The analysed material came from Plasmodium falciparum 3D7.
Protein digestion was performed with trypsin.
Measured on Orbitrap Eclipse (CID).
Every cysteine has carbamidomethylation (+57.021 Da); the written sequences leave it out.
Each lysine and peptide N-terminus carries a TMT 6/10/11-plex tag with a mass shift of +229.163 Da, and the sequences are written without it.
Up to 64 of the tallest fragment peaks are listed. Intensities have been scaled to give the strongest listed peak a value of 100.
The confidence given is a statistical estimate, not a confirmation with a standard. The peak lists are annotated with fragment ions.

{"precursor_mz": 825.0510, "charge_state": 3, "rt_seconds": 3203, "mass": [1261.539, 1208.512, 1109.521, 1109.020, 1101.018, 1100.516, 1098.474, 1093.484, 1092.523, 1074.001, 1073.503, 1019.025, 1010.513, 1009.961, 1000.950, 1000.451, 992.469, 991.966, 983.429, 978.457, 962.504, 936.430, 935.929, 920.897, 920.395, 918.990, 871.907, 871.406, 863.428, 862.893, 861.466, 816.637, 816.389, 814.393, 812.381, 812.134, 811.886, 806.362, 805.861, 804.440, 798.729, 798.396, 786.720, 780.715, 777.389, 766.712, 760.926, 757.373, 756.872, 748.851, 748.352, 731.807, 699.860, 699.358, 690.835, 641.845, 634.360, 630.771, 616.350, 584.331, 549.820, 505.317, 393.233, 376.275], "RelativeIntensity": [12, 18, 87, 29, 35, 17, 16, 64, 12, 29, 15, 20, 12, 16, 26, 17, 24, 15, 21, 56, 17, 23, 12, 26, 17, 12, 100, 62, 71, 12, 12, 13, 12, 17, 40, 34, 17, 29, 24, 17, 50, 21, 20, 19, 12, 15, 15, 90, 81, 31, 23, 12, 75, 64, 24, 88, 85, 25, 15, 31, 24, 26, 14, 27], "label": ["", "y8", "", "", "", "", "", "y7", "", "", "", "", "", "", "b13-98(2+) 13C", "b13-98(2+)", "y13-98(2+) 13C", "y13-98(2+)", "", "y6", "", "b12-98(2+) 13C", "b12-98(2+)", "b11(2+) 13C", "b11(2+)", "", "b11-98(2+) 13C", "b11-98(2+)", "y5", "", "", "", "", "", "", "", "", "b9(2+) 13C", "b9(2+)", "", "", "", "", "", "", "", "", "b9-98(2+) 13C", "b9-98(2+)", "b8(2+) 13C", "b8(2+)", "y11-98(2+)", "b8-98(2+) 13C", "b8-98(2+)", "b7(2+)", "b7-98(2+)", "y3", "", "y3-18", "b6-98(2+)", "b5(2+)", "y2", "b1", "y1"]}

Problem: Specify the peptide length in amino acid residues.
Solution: It has 14 residues.

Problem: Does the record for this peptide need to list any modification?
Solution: Yes, it has phosphorylation on S6.

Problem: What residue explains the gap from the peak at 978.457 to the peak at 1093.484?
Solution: Measured gap 115.027 versus residue mass 115.027: a match to aspartate (D).

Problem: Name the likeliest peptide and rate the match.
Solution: YYKGQS(+79.97)DDDNDEEK
Conf.: 99%

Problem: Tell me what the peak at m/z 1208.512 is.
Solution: Peak m/z 1208.512 -> y8: the last 8 residues (DDDNDEEK), charge 1+.